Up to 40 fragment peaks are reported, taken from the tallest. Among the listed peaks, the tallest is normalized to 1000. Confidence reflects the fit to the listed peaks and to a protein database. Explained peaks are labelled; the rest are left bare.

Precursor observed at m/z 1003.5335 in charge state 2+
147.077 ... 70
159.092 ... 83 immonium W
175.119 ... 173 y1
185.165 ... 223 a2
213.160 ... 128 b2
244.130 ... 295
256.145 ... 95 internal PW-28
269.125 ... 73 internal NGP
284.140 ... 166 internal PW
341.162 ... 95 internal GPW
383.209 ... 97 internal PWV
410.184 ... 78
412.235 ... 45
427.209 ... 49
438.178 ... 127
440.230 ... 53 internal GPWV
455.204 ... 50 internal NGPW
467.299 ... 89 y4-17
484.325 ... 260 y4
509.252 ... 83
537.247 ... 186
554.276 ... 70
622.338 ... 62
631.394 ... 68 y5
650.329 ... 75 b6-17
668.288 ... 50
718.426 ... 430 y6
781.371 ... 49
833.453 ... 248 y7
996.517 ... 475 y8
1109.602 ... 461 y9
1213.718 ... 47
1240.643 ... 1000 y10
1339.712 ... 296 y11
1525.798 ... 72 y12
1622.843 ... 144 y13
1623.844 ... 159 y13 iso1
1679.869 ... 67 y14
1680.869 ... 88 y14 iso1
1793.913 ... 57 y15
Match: LVNGPWVMLYDSFPLVR 99%
Mods: none; Molecular formula: C96H144N22O23S; Calculated monoisotopic mass: 2005.0495 Da; Bonds covered: 13 of 16; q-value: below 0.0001; From protein: Cytochrome P450 2F2-like (LOC127353444, A0A8P4G8B7); Taxon: Dicentrarchus labrax; Precursor neutral mass: 2005.052 Da; Residues whose order the peaks leave open: L1-V2, P14-V16

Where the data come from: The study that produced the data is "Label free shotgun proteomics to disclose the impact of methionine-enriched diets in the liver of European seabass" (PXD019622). Sampled organism(s): Dicentrarchus labrax. The sample: material: liver; time: 85 days of feeding. Enzymatic digestion was performed using trypsin. The experiment used Q Exactive as its mass spectrometer.